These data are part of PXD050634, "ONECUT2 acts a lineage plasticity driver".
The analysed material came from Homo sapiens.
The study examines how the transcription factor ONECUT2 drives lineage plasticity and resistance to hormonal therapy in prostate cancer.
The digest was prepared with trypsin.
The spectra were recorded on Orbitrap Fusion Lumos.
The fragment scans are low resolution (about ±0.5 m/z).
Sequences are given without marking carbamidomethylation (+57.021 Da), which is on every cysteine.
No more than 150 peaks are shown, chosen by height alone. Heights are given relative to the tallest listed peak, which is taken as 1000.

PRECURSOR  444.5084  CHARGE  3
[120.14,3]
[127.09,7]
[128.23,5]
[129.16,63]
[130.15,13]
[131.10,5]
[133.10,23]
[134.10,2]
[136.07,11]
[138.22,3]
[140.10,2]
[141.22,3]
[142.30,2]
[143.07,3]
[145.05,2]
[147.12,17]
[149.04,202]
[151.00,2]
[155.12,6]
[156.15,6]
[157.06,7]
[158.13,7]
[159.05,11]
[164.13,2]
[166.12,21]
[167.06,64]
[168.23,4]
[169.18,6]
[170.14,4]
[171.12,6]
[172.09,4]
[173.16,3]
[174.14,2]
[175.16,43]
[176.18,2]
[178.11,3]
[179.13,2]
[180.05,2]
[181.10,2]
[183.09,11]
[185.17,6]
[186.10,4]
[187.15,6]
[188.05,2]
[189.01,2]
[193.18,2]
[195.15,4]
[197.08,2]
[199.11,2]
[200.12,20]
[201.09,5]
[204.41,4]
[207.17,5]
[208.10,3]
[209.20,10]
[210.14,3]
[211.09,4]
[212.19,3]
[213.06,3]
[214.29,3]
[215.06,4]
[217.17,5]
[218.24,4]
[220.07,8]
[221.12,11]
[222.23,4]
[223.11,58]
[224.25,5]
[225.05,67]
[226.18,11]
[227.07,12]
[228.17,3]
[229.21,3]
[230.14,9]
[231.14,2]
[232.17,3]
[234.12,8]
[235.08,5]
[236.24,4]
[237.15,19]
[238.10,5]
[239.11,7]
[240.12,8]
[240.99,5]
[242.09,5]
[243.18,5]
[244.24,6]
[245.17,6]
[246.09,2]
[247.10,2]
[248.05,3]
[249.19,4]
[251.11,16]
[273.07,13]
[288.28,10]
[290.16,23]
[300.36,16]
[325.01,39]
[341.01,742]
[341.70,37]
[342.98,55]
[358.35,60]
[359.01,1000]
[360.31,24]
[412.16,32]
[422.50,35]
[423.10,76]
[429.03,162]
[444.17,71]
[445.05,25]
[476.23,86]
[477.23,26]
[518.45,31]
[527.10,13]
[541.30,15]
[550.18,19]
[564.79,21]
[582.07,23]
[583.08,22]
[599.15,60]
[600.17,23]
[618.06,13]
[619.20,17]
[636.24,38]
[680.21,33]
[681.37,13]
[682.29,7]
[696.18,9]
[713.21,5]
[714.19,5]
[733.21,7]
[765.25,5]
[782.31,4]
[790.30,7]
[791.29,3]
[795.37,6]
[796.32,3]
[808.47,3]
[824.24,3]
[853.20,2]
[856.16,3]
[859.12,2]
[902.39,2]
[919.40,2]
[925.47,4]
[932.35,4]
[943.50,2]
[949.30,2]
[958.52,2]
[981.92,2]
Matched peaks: 175.16: y1; 290.16: y2; 476.23: y4; 636.24: y5; 599.15: b5; 429.03: b7++; 133.10: a1; 477.23: y4 iso1; 600.17: b5 iso1
Top hit: CDHEGPCSVDR (90%)
Modified residues: only the fixed ones
Elemental formula: C50H78N18O21S2
Calculated monoisotopic mass: 1330.5030 Da
Intensity explained: 12%
Order not fixed by the main ion series: C1-G5, S8-V9